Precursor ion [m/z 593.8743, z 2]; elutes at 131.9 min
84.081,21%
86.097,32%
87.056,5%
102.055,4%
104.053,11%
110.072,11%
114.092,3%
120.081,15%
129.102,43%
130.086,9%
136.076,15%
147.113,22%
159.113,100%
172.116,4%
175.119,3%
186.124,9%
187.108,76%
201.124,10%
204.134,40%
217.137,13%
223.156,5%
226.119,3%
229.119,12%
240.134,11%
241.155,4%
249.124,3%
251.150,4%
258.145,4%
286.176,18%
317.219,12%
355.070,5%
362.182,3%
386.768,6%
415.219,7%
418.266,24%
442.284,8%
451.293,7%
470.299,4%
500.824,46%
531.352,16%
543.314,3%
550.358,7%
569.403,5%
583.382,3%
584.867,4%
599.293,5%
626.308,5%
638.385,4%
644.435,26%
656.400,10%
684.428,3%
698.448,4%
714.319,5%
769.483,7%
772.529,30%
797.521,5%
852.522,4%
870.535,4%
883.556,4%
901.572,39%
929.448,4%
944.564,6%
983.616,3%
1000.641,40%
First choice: SVVEKLITLGK (high)
Chemical formula: C54H99N13O16; Precursor error: +0.7 ppm; Explained intensity: 83%; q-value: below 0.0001; Precursor neutral mass: 1185.734 Da; Residues whose order the peaks leave open: none
Identified fragments: 147.113 y(1); 204.134 y(2); 317.219 y(3); 418.266 y(4); 531.352 y(5); 644.435 y(6); 772.529 y(7); 386.768 y(7)^2+; 901.572 y(8); 451.293 y(8)^2+; 1000.641 y(9); 500.824 y(9)^2+; 550.358 y(10)^2+; 187.108 b(2); 286.176 b(3); 415.219 b(4); 543.314 b(5); 656.400 b(6); 769.483 b(7); 870.535 b(8); 983.616 b(9); 129.102 y(1)-18; 130.086 y(1)-17; 186.124 y(2)-18; 883.556 y(8)-18; 442.284 y(8)-18^2+; 638.385 b(6)-18; 852.522 b(8)-18; 159.113 a(2); 584.867 precursor-18^2+; 201.124 int VE-28; 229.119 int VE; 240.134 int EK-18; 258.145 int EK; 470.299 int VEKL; 84.081 imm K-17; 86.097 imm L/I; 102.055 imm E

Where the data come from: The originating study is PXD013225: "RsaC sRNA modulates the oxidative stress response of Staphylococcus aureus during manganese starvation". Origin (species): Staphylococcus aureus. The sample: material: cytoplasmic proteins; method: label-free nanoLC-MS/MS. Digestion was done with trypsin.